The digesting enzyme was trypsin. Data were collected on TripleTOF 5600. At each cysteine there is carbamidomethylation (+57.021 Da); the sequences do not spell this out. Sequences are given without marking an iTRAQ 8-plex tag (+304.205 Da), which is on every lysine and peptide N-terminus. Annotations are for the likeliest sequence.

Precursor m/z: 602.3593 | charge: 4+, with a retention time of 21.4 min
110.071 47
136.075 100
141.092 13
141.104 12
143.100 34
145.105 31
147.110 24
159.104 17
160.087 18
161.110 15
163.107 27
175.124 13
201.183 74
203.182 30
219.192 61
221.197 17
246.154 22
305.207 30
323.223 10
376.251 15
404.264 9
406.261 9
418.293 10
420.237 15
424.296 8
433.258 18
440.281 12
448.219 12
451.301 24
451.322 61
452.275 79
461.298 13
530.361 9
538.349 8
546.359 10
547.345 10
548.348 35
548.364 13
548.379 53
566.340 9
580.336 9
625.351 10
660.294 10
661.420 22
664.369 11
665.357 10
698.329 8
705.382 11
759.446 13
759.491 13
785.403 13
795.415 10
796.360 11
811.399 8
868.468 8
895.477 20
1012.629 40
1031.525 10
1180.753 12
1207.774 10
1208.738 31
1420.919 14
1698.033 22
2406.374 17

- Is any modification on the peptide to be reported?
  No, nothing to report.

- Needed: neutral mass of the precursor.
  2405.408 Da, the result of (m/z minus 1.00728) times 4.

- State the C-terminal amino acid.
  Lysine, i.e. K.

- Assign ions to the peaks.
  451.322 y_1
548.364 y_2
452.275 b_1
664.369 b_3
795.415 b_4
1031.525 b_6
530.361 y_2-H2O
110.071 immonium H

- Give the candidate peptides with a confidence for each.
  1. FPDMVHALKPNPK 99%